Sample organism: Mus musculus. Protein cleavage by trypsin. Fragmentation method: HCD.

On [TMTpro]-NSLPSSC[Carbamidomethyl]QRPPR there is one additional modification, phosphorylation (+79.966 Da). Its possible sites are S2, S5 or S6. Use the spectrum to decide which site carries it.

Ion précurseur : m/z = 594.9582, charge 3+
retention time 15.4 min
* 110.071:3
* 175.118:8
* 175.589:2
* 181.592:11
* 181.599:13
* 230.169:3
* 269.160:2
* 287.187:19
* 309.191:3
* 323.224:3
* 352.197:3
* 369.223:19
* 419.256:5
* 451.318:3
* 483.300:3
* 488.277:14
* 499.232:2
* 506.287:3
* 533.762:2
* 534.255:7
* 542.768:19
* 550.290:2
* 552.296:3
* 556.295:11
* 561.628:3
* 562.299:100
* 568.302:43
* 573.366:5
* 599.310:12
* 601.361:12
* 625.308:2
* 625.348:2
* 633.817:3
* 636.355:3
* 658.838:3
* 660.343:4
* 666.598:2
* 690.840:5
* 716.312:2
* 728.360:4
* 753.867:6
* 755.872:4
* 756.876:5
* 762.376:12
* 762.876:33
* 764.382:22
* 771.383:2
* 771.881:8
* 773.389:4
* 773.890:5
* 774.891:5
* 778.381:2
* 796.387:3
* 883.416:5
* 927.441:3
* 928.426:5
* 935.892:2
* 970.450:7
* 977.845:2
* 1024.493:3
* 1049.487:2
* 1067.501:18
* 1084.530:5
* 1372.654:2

[TMTpro]-NS[Phospho]LPSSC[Carbamidomethyl]QRPPR, with S2 as the site. Looking at y9++ at 542.768, y10++ at 599.310 and y9 at 1084.530, the match is with S2, not with S5. There is a fit between y9++ at 542.768, y10++ at 599.310 and y9 at 1084.530 and S2, and none between y9++ at 542.768, y10++ at 599.310 and y9 at 1084.530 and S6.

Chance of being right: 0.99
Annotation: 175.118 (y1) | 369.223 (y3) | 1084.530 (y9) | 542.768 (y9++) | 599.310 (y10++) | 419.256 (b1) | 796.387 (b4) | 883.416 (b5) | 970.450 (b6) | 352.197 (y3-NH3) | 636.355 (y5-NH3) | 1067.501 (y9-NH3) | 533.762 (y9-H2O++) | 534.255 (y9-NH3++) | 633.817 (y11-H3PO4++) | 488.277 (b2-H3PO4) | 601.361 (b3-H3PO4) | 778.381 (b4-H2O) | 658.838 (b9-H3PO4++) | 562.299 (prec-H3PO4+++) | 716.312 (int. PSSC[Carbamidomethyl]QR)